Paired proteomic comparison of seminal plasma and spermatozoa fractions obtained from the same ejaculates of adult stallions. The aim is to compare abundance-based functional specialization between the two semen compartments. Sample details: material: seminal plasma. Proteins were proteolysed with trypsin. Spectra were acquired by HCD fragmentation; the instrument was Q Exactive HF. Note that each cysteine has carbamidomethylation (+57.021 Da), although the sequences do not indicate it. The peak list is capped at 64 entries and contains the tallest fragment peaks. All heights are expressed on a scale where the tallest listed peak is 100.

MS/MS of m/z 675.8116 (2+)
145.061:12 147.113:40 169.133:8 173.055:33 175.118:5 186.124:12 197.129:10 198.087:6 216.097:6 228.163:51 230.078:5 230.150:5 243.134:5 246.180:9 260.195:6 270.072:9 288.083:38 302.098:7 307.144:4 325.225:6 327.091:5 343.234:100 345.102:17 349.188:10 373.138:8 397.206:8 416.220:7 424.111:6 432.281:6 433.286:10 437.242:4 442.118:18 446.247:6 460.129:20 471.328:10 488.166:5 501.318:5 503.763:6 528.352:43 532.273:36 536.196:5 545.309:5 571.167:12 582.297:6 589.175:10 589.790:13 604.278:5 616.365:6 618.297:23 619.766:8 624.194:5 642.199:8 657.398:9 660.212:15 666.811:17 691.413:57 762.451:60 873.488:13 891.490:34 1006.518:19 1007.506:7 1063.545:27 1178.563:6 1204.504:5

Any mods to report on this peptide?
Nope.

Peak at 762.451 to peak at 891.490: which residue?
Spacing 129.039 -> glutamate (E), residue mass 129.043.

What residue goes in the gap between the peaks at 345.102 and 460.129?
Gap 115.027: aspartate (D), residue mass 115.027.

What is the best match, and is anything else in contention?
{"DGDGDEAYGKPVK": 0.99}

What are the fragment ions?
y3	343.234
y7	762.451
y6	691.413
y5	528.352
y1	147.113
b3	288.083
y10^2	532.273
y8	891.490
b2	173.055
y10	1063.545
y12^2	618.297
b5	460.129
y9	1006.518
b5-H2O	442.118
precursor-H2O^2	666.811
b4	345.102
b7	660.212
y11^2	589.790
y8-H2O	873.488
b6-H2O	571.167
int(GK)	186.124
a2	145.061
y4	471.328
int(PV)	197.129
b6	589.175
int(YGK)	349.188
b3-H2O	270.072
y2	246.180
int(GDEA)	373.138
int(PV-CO)	169.133
b7-H2O	642.199
int(GDE)	302.098
y11	1178.563
y8^2	446.247
y3-H2O	325.225
y9^2	503.763
int(GDG)	230.078
b4-H2O	327.091
b12	1204.504
y8-H2O^2	437.242

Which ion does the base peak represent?
m/z 343.234 is assigned as y3, that is, the last 3 residues (PVK), charge 1+.

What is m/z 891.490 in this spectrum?
At m/z 891.490: y8, corresponding to the last 8 residues (EAYGKPVK), charge 1+.

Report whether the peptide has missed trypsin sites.
No missed cleavages.